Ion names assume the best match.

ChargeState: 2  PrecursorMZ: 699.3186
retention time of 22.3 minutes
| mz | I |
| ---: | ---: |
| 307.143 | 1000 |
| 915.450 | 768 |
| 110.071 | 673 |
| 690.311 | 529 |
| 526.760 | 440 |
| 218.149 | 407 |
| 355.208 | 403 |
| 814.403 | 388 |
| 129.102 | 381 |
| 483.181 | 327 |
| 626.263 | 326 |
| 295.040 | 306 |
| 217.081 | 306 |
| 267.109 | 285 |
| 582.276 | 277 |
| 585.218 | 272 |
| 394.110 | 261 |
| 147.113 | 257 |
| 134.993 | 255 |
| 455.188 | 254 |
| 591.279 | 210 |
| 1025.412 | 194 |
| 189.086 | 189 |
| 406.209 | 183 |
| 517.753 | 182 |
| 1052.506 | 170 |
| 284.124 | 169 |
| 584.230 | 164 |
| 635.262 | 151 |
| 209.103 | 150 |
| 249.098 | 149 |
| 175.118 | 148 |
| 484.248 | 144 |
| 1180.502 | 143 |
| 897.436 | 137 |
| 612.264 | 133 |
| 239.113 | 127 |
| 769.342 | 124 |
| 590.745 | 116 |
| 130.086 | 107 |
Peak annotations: 147.113 = y1, 218.149 = y2, 355.208 = y3, 484.248 = y4, 814.403 = y7, 915.450 = y8, 1052.506 = y9, 526.760 = y9^2+, 591.279 = y10^2+, 217.081 = b2, 483.181 = b4, 584.230 = b5, 590.745 = b10^2+, 626.263 = b11^2+, 129.102 = y1-H2O, 130.086 = y1-NH3, 897.436 = y8-H2O, 517.753 = y9-H2O^2+, 582.276 = y10-H2O^2+, 1025.412 = b9-H2O, 189.086 = a2, 455.188 = a4, 690.311 = precursor-H2O^2+, 209.103 = internal HA, 239.113 = internal HT, 249.098 = internal EH-H2O, 267.109 = internal EH, 110.071 = immonium H
Ranked matches:
1. SEEHTDSKEHAK | 0.99
Modified residues: none | Monoisotopic mass: 1396.6219 Da | Matched intensity: 72% | Cleavages seen: 8 of 11 | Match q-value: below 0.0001

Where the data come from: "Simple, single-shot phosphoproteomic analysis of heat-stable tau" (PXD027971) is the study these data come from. The study covers Macaca mulatta and Rattus norvegicus. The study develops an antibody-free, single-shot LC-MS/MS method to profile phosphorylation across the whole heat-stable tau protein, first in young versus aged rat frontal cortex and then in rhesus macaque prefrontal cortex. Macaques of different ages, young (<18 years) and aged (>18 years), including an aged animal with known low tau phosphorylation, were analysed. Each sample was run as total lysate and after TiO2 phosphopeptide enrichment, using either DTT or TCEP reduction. The sample: material: dorsolateral prefrontal cortex; time: 25.3 years of age; age group: aged; extract: heat-stable fraction, total lysate (unenriched). The proteins underwent trypsin digestion. The instrument used was Q Exactive.